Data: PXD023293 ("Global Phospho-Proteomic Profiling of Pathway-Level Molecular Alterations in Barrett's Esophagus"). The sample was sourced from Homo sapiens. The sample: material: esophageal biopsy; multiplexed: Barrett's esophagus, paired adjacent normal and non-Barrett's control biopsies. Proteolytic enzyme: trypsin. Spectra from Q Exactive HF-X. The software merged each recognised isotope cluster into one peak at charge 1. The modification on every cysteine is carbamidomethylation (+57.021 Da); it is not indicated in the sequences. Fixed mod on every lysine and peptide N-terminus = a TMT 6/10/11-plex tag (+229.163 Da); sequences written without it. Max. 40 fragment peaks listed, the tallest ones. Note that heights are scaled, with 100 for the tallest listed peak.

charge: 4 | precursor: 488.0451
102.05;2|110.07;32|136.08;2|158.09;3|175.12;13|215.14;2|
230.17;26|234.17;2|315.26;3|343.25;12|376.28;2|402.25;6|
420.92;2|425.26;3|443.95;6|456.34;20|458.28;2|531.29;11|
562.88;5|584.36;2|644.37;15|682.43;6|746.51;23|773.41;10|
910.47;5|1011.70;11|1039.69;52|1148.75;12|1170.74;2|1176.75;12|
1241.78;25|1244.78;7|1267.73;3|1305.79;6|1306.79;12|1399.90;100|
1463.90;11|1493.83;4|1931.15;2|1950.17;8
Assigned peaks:
- 175.12: y(1) +R
- 402.25: y(3) +NL
- 531.29: y(4) +E
- 644.37: y(5) +I
- 773.41: y(6) +E
- 910.47: y(7) +H
- 1267.73: y(8) +K
- 1493.83: y(10) +PE
- 343.25: b(1) +L
- 456.34: b(2) +L
- 682.43: b(4) +PE
- 1039.69: b(5) +K
- 1176.75: b(6) +H
- 1305.79: b(7) +E
- 158.09: y(1)-NH3
- 315.26: a(1)
- 1011.70: a(5)
- 1148.75: a(6)
- 584.36: int. PEK
- 102.05: Imm-E
- 110.07: Imm-H
- 230.17: whole tag
Hits: {"LLPEKHEIENLR": "99%"}
Mods: only the fixed ones
Elemental formula: C82[13C]8H151N21[15N]2O24
Precursor mass error: +0.1 ppm
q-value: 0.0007
Source protein: Inverted formin-2 (INF2, Q27J81)
Residues: 678-689
Organism: Homo sapiens
Precursor neutral mass: 1948.151 Da
Residues the ladder does not order: P3-E4, N10-L11